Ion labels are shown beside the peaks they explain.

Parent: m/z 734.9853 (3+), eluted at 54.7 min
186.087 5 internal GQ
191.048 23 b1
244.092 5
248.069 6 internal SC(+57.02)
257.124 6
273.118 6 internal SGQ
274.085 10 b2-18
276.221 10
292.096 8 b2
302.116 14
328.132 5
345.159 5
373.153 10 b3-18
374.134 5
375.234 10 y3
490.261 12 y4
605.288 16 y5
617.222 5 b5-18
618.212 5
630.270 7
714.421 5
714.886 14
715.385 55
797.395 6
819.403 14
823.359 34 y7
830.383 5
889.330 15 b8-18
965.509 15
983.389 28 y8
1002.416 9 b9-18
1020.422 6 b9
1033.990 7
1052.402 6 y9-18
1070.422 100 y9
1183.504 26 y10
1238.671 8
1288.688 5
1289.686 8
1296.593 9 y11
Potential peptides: {"(+43.01)-M(+15.99)TVDESGQLISC(+57.02)SMDDTVR": "99%"}
Error: +4.6 ppm
Share of listed intensity explained: 62%
Bond coverage: 10 of 18
Observed mass: 2201.934 Da
Residues the ladder does not order: V3-Q8, S13-M14, T17-R19

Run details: The sample is from Homo sapiens. Proteins were proteolysed with trypsin. The fragments were produced by HCD.